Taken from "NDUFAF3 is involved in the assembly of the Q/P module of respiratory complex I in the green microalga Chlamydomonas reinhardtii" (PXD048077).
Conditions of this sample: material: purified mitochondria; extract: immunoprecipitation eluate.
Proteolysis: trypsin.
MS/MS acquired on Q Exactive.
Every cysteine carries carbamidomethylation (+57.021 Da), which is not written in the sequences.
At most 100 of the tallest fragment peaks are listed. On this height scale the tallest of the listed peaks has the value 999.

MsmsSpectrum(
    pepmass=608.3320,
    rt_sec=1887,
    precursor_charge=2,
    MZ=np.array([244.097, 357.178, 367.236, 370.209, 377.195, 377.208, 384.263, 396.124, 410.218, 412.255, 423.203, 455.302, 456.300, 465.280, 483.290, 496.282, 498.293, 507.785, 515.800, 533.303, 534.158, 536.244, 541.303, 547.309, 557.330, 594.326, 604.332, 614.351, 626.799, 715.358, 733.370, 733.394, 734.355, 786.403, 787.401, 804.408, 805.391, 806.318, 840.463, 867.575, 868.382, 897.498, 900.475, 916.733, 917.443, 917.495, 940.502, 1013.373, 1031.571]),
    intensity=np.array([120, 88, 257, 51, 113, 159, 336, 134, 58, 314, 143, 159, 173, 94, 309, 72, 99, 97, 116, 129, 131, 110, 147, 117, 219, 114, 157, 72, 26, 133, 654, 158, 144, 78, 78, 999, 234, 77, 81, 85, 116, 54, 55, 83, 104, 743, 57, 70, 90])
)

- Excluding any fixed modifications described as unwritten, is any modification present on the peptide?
  No modifications to list.

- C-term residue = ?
  The residue is lysine (K).

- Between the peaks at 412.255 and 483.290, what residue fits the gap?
  The step is 71.035; alanine (A) has residue mass 71.037 and matches it.

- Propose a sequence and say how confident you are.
  * GGALLAEGGITEK 0.99

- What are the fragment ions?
  377.208 is y3, 547.309 is y5, 604.332 is y6, 733.370 is y7, 804.408 is y8, 917.495 is y9, 515.800 is y10²⁺, 412.255 is b5, 483.290 is b6, 940.502 is b11, 715.358 is y7-H2O, 786.403 is y8-H2O, 900.475 is y9-NH3, 465.280 is b6-H2O, 594.326 is b7-H2O, 384.263 is a5, 357.178 is int(EGGI), 787.401 is y8-H2O M+1

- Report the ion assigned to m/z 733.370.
  The peak at m/z 733.370 comes from y7, that is, the last 7 residues (EGGITEK), charge 1+.

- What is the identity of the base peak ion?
  The peak at m/z 804.408 is assigned to y8, which represents the last 8 residues (AEGGITEK), charge 1+.

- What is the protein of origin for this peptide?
  Malate synthase (MS1, Q6X898), residues 410 to 422.